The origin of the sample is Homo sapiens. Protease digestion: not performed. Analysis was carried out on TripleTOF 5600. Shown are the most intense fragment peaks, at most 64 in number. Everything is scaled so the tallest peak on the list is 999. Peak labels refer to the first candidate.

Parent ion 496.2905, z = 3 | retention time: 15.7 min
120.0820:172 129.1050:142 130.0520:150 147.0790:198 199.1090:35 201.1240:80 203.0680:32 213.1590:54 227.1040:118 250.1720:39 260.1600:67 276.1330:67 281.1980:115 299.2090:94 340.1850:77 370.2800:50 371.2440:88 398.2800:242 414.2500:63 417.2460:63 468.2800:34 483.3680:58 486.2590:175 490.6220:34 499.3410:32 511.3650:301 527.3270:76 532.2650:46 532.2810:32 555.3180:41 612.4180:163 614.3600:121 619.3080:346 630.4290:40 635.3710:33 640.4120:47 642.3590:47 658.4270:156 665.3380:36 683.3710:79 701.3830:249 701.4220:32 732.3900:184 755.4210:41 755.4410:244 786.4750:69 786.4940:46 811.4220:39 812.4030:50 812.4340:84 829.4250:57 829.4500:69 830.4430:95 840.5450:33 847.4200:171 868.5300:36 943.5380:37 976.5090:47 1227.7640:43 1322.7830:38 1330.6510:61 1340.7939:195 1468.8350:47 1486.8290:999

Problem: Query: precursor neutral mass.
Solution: Neutral mass: 1485.850 Da; formula: (m/z − 1.00728) × 3.

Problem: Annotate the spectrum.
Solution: [(147.0790, "y1"), (260.1600, "y2"), (486.2590, "y4"), (614.3600, "y5"), (701.3830, "y6"), (829.4500, "y7"), (976.5090, "y8"), (299.2090, "b3"), (398.2800, "b4"), (511.3650, "b5"), (658.4270, "b6"), (786.4940, "b7"), (1340.7939, "b12"), (130.0520, "y1-NH3"), (683.3710, "y6-H2O"), (811.4220, "y7-H2O"), (812.4030, "y7-NH3"), (642.3590, "y11-H2O 2+"), (281.1980, "b3-H2O"), (640.4120, "b6-H2O"), (1322.7830, "b12-H2O"), (483.3680, "a5"), (490.6220, "prec-NH3 3+"), (199.1090, "internal PE-CO"), (213.1590, "internal IV"), (227.1040, "internal PE"), (120.0820, "imm(F)")]

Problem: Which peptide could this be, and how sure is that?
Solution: GKIVIFQSKPEIQ (99%)

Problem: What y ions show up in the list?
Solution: y1, y2, y4, y5, y6, y7 and y8.